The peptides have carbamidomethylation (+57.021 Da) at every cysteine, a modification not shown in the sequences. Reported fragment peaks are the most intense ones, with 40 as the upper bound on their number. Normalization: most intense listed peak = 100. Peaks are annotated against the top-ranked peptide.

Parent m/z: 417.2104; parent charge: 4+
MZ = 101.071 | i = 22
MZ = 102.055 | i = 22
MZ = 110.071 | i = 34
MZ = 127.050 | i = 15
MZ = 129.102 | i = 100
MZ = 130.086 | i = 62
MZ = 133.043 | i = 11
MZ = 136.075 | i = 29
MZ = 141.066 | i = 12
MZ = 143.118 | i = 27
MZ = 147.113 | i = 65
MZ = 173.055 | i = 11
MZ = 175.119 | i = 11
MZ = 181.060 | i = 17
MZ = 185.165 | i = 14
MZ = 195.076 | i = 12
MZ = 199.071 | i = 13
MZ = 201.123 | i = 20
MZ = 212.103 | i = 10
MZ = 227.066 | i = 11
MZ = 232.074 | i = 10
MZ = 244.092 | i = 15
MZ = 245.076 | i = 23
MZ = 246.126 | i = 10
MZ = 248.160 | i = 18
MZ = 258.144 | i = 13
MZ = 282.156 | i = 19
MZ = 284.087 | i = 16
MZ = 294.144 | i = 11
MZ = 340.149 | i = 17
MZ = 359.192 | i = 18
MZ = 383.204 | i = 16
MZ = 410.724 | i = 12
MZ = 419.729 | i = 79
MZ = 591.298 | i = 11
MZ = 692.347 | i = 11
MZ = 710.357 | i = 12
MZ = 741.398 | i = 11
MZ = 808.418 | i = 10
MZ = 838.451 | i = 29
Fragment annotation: 147.113 is y1 +K, 248.160 is y2 +T, 741.398 is y6, 838.451 is y7 +P, 419.729 is y7++, 245.076 is b2 +ED, 129.102 is y1-H2O, 130.086 is y1-NH3, 410.724 is y7-H2O++, 227.066 is b2-H2O, 340.149 is b3-H2O, 102.055 is a1, 173.055 is int. GD, 244.092 is int. GDA, 383.204 is int. PER, 591.298 is int. PERHA, 692.347 is int. PERHAT, 101.071 is Q immonium, 110.071 is H immonium
Putative peptide: EDLQGDAVPERHATK (90%)
Calculated monoisotopic mass: 1664.8118 Da
Precursor mass error: +0.4 ppm
Explained intensity: 65%
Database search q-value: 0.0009

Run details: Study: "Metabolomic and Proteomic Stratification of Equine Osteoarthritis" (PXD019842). This sample is of Equus caballus origin. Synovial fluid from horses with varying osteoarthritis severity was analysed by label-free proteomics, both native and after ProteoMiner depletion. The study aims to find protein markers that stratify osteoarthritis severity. Sample details: material: synovial fluid; extract: ProteoMiner depleted. Digestion of the proteins employed trypsin. MS used: Q Exactive.